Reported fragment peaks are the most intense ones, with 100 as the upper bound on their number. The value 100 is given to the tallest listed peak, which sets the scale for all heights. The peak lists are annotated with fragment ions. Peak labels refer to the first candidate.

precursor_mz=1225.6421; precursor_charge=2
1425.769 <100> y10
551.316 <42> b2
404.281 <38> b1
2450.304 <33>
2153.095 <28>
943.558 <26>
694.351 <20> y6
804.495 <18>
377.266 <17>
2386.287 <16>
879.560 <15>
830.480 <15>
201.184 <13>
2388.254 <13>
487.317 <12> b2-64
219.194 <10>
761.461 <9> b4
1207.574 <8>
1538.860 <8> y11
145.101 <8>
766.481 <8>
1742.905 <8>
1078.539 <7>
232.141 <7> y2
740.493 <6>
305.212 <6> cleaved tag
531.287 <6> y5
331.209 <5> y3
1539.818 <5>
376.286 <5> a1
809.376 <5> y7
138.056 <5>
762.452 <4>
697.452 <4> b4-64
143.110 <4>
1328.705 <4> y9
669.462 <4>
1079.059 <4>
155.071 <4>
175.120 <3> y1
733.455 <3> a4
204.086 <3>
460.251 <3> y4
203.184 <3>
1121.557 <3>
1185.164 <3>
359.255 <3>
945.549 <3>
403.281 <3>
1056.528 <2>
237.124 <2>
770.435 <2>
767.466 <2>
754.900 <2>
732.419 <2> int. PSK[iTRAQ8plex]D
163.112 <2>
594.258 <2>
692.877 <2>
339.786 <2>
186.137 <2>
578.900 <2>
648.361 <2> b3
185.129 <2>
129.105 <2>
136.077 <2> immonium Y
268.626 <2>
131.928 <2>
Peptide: [iTRAQ8plex]-VM[Oxidation]PIC[Methylthio]LPSK[iTRAQ8plex]DYAEVGR with an M+2 precursor (99%)
Elemental formula: C93[13C]14H178N26[15N]2O30S3; Share of listed intensity explained: 47%; Species: Homo sapiens

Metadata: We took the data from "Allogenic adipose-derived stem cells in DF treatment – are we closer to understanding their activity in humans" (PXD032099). The biological material was derived from Homo sapiens. Recorded for this sample: material: wound scraping; clinical group: neuropathic diabetic foot ulcer. Digestion of the proteins employed trypsin. Instrument: Q Exactive. Processing: isotope clusters collapsed and converted to charge 1; other peaks left as measured.